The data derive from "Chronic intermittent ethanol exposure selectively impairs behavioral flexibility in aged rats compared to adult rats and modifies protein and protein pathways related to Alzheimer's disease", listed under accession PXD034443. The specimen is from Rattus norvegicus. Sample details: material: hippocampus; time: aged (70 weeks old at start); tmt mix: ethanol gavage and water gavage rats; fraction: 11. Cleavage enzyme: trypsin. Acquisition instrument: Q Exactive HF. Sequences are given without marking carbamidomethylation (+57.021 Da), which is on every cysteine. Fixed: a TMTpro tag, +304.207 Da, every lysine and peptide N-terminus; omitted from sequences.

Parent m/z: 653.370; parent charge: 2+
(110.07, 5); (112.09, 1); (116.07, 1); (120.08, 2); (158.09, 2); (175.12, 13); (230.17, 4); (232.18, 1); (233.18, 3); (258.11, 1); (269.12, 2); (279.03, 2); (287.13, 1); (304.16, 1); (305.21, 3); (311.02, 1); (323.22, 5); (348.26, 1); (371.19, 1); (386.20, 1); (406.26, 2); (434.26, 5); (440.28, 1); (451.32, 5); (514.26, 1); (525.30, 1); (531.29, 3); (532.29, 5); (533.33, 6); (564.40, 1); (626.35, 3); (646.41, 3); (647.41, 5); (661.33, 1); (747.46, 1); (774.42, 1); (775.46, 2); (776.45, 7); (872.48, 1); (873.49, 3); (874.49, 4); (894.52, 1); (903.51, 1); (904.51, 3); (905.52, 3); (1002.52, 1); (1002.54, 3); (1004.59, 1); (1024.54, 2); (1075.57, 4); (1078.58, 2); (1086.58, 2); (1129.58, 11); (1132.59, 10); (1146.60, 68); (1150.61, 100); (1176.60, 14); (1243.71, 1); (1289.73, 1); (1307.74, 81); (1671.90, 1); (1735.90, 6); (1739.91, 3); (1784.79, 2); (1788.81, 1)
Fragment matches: 175.12 = y1 +R, 304.16 = y2 +E, 531.29 = y4 +QV, 872.48 = y7 +VLE, 434.26 = b1 +E, 533.33 = b2 +V, 646.41 = b3 +L, 775.46 = b4 +E, 903.51 = b5 +Q, 158.09 = y1-NH3, 287.13 = y2-NH3, 386.20 = y3-NH3, 514.26 = y4-NH3, 406.26 = a1, 747.46 = a4, 112.09 = immonium R-NH3, 305.21 = intact tag
Putative IDs:
- EVLEQVER [highly likely, 90%]
Modifications: only the fixed ones; Theoretical neutral mass: 1304.7261 Da; Cleavages seen: 7 of 7; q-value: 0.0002; Neutral mass: 1304.725 Da; Order not shown by the fragments: none